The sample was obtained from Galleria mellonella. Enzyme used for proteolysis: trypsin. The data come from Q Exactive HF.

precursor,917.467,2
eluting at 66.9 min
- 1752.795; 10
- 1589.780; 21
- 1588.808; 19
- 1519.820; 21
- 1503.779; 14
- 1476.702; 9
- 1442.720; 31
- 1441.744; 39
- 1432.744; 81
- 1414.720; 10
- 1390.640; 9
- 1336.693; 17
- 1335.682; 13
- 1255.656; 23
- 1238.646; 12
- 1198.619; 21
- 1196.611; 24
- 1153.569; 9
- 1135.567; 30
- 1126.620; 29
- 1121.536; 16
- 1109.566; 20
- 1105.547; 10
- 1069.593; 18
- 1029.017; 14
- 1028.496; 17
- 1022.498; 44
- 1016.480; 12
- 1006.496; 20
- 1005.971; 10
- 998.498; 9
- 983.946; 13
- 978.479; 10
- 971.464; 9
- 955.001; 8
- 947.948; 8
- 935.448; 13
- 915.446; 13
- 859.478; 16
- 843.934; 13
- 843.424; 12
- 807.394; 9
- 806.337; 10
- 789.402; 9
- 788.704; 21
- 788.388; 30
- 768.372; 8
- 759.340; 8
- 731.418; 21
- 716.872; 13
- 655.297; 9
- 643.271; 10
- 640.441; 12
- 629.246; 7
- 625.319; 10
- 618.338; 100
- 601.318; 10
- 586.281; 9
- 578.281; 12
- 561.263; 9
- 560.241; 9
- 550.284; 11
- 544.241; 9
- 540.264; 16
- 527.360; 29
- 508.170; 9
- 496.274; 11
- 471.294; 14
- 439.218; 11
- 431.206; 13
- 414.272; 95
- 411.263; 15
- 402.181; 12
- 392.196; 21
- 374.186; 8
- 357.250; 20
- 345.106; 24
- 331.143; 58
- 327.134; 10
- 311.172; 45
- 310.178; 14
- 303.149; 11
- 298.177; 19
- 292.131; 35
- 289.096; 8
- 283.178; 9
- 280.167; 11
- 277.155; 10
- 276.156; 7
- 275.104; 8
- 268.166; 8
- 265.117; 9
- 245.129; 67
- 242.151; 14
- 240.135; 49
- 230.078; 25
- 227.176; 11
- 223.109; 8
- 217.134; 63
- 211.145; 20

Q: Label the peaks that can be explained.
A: y12 = 1432.744, b3 = 331.143, y8 = 1022.498, y6 = 788.388, y9 = 1135.567, y11 isotope = 1336.693, y2 = 310.178, y13 = 1503.779, y7 = 935.448, y12 2+ = 716.872, y11 = 1335.682, b4 = 402.181, a3 = 303.149, y4 = 496.274, y12-H2O = 1414.720, y5 = 625.319, a4 = 374.186

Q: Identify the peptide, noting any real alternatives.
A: LGC[Carbamidomethyl]APSLLSFYESVYK - 90%

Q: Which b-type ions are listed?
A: b3 and b4.

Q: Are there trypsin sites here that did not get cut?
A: Count: 0.